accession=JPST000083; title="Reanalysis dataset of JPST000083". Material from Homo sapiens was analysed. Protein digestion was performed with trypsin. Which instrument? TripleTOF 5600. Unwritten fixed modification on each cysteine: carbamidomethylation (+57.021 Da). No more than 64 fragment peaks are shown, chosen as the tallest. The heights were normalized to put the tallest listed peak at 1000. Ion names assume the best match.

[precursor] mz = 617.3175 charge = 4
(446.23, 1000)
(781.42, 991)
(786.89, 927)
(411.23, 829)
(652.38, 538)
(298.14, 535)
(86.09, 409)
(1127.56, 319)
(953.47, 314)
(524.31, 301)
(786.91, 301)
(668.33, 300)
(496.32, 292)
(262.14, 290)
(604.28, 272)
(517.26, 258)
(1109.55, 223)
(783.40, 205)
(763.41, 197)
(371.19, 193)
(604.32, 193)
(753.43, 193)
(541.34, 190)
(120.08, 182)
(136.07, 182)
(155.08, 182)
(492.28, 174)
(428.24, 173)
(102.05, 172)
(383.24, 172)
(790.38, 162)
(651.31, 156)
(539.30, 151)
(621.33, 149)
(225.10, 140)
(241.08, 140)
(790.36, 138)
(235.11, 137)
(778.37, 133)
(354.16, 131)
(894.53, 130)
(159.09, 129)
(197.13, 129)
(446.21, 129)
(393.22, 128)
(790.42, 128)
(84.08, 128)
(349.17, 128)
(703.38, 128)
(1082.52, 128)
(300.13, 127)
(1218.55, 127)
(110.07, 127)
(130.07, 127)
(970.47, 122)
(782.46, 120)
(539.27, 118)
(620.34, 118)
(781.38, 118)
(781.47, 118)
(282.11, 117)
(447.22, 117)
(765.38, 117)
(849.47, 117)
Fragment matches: 262.14: y2+ +DK, 349.17: y3+ +S, 446.23: y4+ +P, 517.26: y5+ +A, 604.28: y6+ +S, 790.36: y7+ +W, 1218.55: y10+ +HQY, 786.89: y14++, 411.23: b4+, 524.31: b5+ +L, 781.42: b7+ +QE, 778.37: y14-NH3++, 393.22: b4-H2O+, 763.41: b7-H2O+, 155.08: int(PG), 225.10: int(SH), 371.19: int(ELQ), 668.33: int(PAELQE), 84.08: Imm-K-NH3, 86.09: Imm-L/I, 136.07: Imm-Y, 159.09: Imm-W
Possible peptides:
1) LPAELQELPGLSHQYWSAPSDK - 99%
Mods: none
Formula: C112H168N28O35
Calculated monoisotopic mass: 2465.2227 Da
Cleavages seen: 11 of 21
Source protein: DNA repair nuclease/redox regulator APEX1 (APEX1, P27695)
Protein positions: 104-125
Protein's organism: Homo sapiens
Neutral mass: 2465.241 Da